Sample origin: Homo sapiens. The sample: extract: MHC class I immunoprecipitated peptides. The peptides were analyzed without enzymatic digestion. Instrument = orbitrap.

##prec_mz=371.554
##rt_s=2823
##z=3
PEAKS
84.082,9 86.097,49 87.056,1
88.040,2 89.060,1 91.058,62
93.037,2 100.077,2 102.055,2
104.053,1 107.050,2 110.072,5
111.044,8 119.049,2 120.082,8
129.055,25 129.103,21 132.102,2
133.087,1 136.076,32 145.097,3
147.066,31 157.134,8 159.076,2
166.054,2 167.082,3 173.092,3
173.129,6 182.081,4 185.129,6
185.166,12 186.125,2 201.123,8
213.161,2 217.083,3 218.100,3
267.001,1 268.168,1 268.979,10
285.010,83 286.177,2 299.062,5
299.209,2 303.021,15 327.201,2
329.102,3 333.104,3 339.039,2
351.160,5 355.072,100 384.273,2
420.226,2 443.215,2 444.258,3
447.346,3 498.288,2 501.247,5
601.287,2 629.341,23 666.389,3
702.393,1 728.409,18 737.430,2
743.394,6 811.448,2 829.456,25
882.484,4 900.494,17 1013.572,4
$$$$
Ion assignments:
182.08,y1
501.25,y3
629.34,y4
728.41,y5
829.46,y6
900.49,y7
1013.57,y8
213.16,b2
811.45,y6-H2O
882.48,y7-H2O
498.29,y8-H2O^2+
185.17,a2
268.17,internal LAT-H2O
286.18,internal LAT
384.27,internal VKR
84.08,imm. K-NH3
86.10,imm. L/I
136.08,imm. Y
Best hit: VLATVKRYY
Confidence: confident
Other candidates: none
Modifications: none
Calculated monoisotopic mass: 1111.6390 Da
Cleavages seen: 7 of 8
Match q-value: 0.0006
Protein's organism: Homo sapiens
Order not shown by the fragments: R7-Y8